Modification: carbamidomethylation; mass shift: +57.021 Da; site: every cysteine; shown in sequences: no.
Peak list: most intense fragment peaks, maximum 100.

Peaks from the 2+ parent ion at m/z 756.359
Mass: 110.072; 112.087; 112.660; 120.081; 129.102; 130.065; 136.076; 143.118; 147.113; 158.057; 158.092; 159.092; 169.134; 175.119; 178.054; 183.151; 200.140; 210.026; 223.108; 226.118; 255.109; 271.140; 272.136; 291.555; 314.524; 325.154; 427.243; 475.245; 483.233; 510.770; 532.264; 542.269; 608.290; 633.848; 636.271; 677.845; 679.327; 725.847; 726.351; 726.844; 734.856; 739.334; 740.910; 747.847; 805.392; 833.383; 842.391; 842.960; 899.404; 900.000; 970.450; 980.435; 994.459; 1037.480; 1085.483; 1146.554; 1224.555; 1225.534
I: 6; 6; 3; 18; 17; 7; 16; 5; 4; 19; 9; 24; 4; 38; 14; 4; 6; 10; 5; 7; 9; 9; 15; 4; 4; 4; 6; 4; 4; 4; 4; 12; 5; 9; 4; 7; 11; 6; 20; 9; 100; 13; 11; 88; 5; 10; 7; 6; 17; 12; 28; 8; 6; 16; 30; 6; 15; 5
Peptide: [Carbamyl]-NLRDAGYFGWNR
Probability: 0.90
Modifications: carbamylation on the N-terminus; Molecular formula: C67H94N22O19; Neutral mass: 1510.703 Da; Order not fixed by the main ion series: W10-N11
Ion assignments: {"imm. R-NH3": 112.087, "imm. F": 120.081, "imm. Y": 136.076, "b1": 158.057, "y1-NH3": 158.092, "imm. W": 159.092, "y1": 175.119, "b2": 271.140, "y2-NH3": 272.136, "b3": 427.243, "y3": 475.245, "y4": 532.264, "b4": 542.269, "y11(2+)": 677.845, "y5": 679.327, "parent-NH3(2+)": 747.847, "a7": 805.392, "b7": 833.383, "y6": 842.391, "y7": 899.404, "y8": 970.450, "b9": 1037.480, "y9": 1085.483, "y10-NH3": 1224.555}

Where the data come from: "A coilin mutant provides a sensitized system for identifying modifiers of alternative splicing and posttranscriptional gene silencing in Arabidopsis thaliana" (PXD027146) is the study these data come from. Material from Arabidopsis thaliana was analysed. Sample details: strain: Col-0; material: seedlings; time: 2 weeks old. Proteolysis was carried out with trypsin. Spectra were acquired by HCD fragmentation; the instrument was Q Exactive.